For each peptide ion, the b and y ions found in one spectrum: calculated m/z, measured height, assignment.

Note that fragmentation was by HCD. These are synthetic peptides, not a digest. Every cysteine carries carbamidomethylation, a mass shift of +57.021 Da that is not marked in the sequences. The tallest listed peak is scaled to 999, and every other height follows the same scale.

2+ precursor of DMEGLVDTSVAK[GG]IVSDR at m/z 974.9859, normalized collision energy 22
[1572.794, 300] <b14>
[1473.725, 170] <b13>
[1403.749, 529] <y12>
[1360.641, 220] <b12>
[1304.680, 999] <y11>
[1189.654, 320] <y10>
[1118.503, 100] <b11>
[1088.606, 330] <y9>
[1047.466, 100] <b10>
[1001.574, 210] <y8>
[948.398, 90] <b9>
[917.472, 290] <y16++>
[902.505, 500] <y7>
[861.366, 260] <b8>
[851.952, 310] <y15++>
[831.468, 260] <y6>
[787.431, 430] <y14++>
[760.318, 210] <b7>
[758.920, 130] <y13++>
[702.378, 90] <y12++>
[645.291, 480] <b6>
[589.330, 360] <y5>
[546.223, 450] <b5>
[476.246, 370] <y4>
[433.139, 190] <b4>
[377.178, 470] <y3>
[290.146, 100] <y2>
[175.119, 120] <y1>

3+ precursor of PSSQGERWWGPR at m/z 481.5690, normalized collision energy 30
[701.352, 20] <y5>
[673.323, 999] <y11++>
[629.807, 410] <y10++>
[586.291, 60] <y9++>
[522.262, 70] <y8++>
[515.273, 20] <y4>
[429.230, 30] <y6++>
[329.193, 30] <y3>
[185.092, 50] <b2>
[175.119, 10] <y1>

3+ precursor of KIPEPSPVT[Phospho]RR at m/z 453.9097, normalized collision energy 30
[892.440, 237] <y7>
[708.355, 79] <y5>
[652.366, 53] <b6>
[616.313, 79] <y10++>
[559.771, 868] <y9++>
[468.282, 53] <b4>
[446.724, 999] <y7++>
[354.681, 79] <y5++>
[331.220, 53] <y2>
[242.186, 316] <b2>
[175.119, 158] <y1>
[166.114, 53] <y2++>

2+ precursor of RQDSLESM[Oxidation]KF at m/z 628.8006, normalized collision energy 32
[1091.515, 33] <b9>
[963.420, 782] <b8>
[857.407, 22] <y7>
[816.385, 608] <b7>
[729.353, 999] <b6>
[657.291, 33] <y5>
[600.310, 293] <b5>
[546.261, 98] <b9++>
[528.249, 141] <y4>
[487.226, 119] <b4>
[441.217, 65] <y3>
[429.207, 33] <y7++>
[400.194, 282] <b3>
[365.180, 33] <b6++>
[294.181, 456] <y2>
[285.167, 54] <b2>
[166.086, 76] <y1>

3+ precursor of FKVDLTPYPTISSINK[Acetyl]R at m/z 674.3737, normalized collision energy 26
[1275.698, 40] <b11>
[1162.614, 160] <b10>
[1057.600, 320] <y9>
[964.514, 490] <b8>
[960.547, 160] <y8>
[859.500, 290] <y7>
[801.451, 50] <b7>
[746.416, 999] <y6>
[709.886, 70] <y12++>
[704.398, 260] <b6>
[681.869, 20] <b12++>
[659.383, 480] <y5>
[638.353, 20] <b11++>
[610.835, 20] <y10++>
[603.350, 100] <b5>
[581.811, 60] <b10++>
[572.352, 220] <y4>
[531.287, 20] <b9++>
[529.304, 609] <y9++>
[490.266, 10] <b4>
[459.267, 250] <y3>
[401.229, 80] <b7++>
[375.239, 20] <b3>
[373.711, 50] <y6++>
[345.224, 40] <y2>
[286.679, 10] <y4++>
[276.171, 80] <b2>
[175.119, 60] <y1>

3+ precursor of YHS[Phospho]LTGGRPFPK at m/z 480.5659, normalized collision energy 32
[972.562, 50] <y9>
[859.478, 290] <y8>
[758.431, 270] <y7>
[701.409, 140] <y6>
[598.766, 320] <b10++>
[570.284, 90] <y10++>
[525.232, 60] <b9++>
[488.287, 120] <y4>
[486.785, 100] <y9++>
[476.705, 140] <b8++>
[468.128, 40] <b3>
[430.243, 160] <y8++>
[379.719, 70] <y7++>
[370.144, 150] <b6++>
[351.208, 40] <y6++>
[341.633, 40] <b5++>
[301.130, 999] <b2>
[244.166, 430] <y2>
[147.113, 280] <y1>